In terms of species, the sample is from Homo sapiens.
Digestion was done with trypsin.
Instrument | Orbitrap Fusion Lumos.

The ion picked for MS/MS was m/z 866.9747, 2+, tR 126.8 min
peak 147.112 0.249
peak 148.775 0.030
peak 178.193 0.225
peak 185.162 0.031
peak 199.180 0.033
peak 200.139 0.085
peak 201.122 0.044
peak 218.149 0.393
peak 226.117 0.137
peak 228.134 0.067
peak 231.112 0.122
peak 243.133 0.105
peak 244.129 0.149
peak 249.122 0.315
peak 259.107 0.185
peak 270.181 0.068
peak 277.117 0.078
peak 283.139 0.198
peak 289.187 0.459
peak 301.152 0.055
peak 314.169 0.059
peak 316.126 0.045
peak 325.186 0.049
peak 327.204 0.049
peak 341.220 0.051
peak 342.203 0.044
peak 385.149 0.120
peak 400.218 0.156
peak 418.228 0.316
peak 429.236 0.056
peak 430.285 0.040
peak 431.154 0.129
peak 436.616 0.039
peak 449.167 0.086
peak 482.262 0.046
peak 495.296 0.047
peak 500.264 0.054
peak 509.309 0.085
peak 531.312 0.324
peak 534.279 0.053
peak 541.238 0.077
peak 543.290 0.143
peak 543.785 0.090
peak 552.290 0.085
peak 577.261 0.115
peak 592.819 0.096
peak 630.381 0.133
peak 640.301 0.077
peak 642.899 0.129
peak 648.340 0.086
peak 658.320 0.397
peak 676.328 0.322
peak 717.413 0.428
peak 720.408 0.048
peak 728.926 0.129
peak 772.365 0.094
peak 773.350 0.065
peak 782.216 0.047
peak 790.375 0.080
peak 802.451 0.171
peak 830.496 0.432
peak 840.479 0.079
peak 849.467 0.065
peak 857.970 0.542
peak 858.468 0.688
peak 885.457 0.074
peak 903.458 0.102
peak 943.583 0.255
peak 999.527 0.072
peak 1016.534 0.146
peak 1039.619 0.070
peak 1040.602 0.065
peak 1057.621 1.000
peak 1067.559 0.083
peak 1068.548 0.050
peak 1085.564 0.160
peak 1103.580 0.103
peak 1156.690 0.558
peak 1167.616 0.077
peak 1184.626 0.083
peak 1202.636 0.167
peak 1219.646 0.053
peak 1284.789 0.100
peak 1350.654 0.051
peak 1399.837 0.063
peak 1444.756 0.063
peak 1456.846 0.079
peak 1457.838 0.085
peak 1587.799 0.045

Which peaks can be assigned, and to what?
y1	147.112
y2-H2O	200.139
y2-NH3	201.122
y2	218.149
internal NL	228.134
internal LE	243.133
internal DK	244.129
a2	249.122
b2-H2O	259.107
b2	277.117
y3	289.187
internal GDK	301.152
internal LEA	314.169
b3-H2O	316.126
internal VNL	327.204
internal NLL	341.220
internal VLE	342.203
y4-H2O	400.218
y4	418.228
internal SVLE	429.236
b4-H2O	431.154
b4	449.167
b9-NH3²⁺	500.264
y5	531.312
b10-H2O²⁺	543.290
b10-NH3²⁺	543.785
b10²⁺	552.290
b5	577.261
b11-H2O²⁺	592.819
y6	630.381
y12²⁺	642.899
b6-H2O	658.320
b6	676.328
y7	717.413
y14-NH3²⁺	720.408
y14²⁺	728.926
b7-H2O	772.365
b7-NH3	773.350
b7	790.375
y15²⁺	802.451
y8	830.496
p-H2O²⁺	857.970
p-NH3²⁺	858.468
b8-H2O	885.457
b8	903.458
y9	943.583
b9-NH3	999.527
b9	1016.534
y10-H2O	1039.619
y10-NH3	1040.602
y10	1057.621
b10-H2O	1085.564
b10	1103.580
y11	1156.690
b11-H2O	1184.626
b11	1202.636
y12	1284.789
b13	1444.756
y14	1456.846
y14 13C	1457.838

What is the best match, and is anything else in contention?
EFGDKVNLLSVLEAAK (confident, 99%)

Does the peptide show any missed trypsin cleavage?
No cut occurred after K5, so the count is 1.

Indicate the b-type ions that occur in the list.
b2, b4, b5, b6, b7, b8, b9, b10, b11 and b13.

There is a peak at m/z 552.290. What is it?
m/z: 552.290 | Ion: b10²⁺ | Description: the first 10 residues (EFGDKVNLLS), charge 2+